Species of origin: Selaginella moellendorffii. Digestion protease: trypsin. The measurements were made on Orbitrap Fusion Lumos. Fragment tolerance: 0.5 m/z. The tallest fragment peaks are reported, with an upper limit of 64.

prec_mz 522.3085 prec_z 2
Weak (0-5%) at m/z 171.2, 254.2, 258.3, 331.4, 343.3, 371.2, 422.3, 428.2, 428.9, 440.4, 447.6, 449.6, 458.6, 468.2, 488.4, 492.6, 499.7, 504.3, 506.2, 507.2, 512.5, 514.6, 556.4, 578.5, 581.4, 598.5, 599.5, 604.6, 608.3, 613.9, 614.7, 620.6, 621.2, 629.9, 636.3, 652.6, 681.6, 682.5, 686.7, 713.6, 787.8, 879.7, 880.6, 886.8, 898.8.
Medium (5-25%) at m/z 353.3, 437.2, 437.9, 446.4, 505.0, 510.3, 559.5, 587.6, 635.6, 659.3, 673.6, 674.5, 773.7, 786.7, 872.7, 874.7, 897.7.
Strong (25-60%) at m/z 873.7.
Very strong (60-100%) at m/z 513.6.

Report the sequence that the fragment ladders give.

The precursor appears at m/z 522.3085 with charge 2+; its neutral mass is 1042.602 Da.

Start at 19.018 (water plus a proton) and follow the y series from the C-terminus:
y? 331.4: +312.4 = a gap consistent with R + R
y? 446.4: +115.0 = D
y? 559.5: +113.1 = L/I
y? 673.6: +114.1 = N
y? 786.7: +113.1 = L/I
y? 873.7: +87.0 = S
Remainder from the last y ion to MH+: 169.9 = maybe A + V, or G + L/I; order not shown

Start at 1.007 (a proton) and follow the b series from the N-terminus:
b? 258.3: +257.3 = maybe A + W, or E + K/Q, or R + T; order not shown
b? 598.5: +340.2 = a stretch that the mass alone does not identify
b? 897.7: +299.2 = maybe L/I + W; order not shown
Last b ion to whole peptide (MH+, less water): 127.9 = K/Q

The complement of y 331.4 lies 184.5 from b 897.7: maybe A + L/I, or P + S; order not shown

What the steps support is <169.9>SLNLD<184.5>(K/Q); they leave the rest open. Mass does not tell L from I, so L stands for either.

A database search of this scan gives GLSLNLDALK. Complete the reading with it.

The gap of 169.9 is GL, calculated 170.106.
The gap of 184.5 is AL, calculated 184.121.
Total: 1042.602 Da calculated, 1042.602 Da from the precursor.

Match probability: 99%
Explained peaks:
  258.3 b3
  331.4 y3
  353.3 b4-H2O
  437.2 y8(2+)
  446.4 y4
  513.6 prec-H2O(2+)
  559.5 y5
  581.4 b6-NH3
  598.5 b6
  673.6 y6
  674.5 y6 isotope
  786.7 y7
  787.8 y7 isotope
  873.7 y8
  874.7 y8 isotope
  879.7 b9-H2O
  880.6 b9-NH3
  897.7 b9
  898.8 b9 isotope